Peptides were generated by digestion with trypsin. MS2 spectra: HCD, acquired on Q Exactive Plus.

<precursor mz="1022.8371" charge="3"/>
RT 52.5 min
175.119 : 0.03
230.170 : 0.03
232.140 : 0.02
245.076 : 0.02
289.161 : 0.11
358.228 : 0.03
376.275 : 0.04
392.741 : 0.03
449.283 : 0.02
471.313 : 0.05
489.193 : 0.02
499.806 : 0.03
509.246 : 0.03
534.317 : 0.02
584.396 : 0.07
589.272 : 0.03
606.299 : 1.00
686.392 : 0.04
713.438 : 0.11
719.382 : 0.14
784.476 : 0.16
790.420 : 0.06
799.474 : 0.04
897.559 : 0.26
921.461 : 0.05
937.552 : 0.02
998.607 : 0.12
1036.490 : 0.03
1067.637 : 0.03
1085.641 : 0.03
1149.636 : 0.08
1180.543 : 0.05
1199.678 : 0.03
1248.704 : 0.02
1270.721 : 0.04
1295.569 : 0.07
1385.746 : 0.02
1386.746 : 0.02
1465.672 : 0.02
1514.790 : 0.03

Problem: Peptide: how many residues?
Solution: 29 residues.

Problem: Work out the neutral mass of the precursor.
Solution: The m/z less the proton mass (1.00728), all multiplied by 3, is 3065.489 Da.

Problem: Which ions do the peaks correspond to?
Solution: 175.119 y1 | 232.140 y2 | 289.161 y3 | 509.246 y5 | 606.299 y6 | 719.382 y7 | 790.420 y8 | 921.461 y9 | 1036.490 y10 | 1180.543 y12 | 1295.569 y13 | 1465.672 y15 | 358.228 b1 | 471.313 b2 | 584.396 b3 | 713.438 b4 | 784.476 b5 | 897.559 b6 | 998.607 b7 | 1085.641 b8 | 1199.678 b10 | 1270.721 b11 | 1385.746 b12 | 1514.790 b13 | 589.272 y6-NH3 | 1067.637 b8-H2O | 245.076 int. DE | 230.170 tag ion | 1386.746 b12 iso1

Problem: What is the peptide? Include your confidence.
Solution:
1. (+229.16)-QLLEAITSGGADESGIDGSDMALPGYGGR (secure, 99%)

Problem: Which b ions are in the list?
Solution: b1, b2, b3, b4, b5, b6, b7, b8, b10, b11, b12 and b13.